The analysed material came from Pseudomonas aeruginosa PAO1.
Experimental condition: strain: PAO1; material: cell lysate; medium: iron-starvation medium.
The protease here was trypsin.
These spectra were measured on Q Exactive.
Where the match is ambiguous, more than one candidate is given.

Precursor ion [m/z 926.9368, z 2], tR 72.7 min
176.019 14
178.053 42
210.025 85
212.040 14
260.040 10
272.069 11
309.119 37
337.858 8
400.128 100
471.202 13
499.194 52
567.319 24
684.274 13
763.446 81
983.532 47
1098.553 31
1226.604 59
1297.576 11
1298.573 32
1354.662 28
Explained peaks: b2 = 272.069; b3 = 400.128; a4 = 471.202; b4 = 499.194; y4 = 567.319; b6 = 684.274; y6 = 763.446; y8 = 983.532; y9 = 1098.553; y11 = 1226.604; y12 = 1354.662
Proposed sequence: (pyro)-QC(cam)QVQGADGYPVYTRK, 99%
Formula: C80H121N23O26S; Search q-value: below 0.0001; Species: Pseudomonas aeruginosa; Stretches of unproven order: Q1-C2, G9-Y10, P11-V12, Y13-K16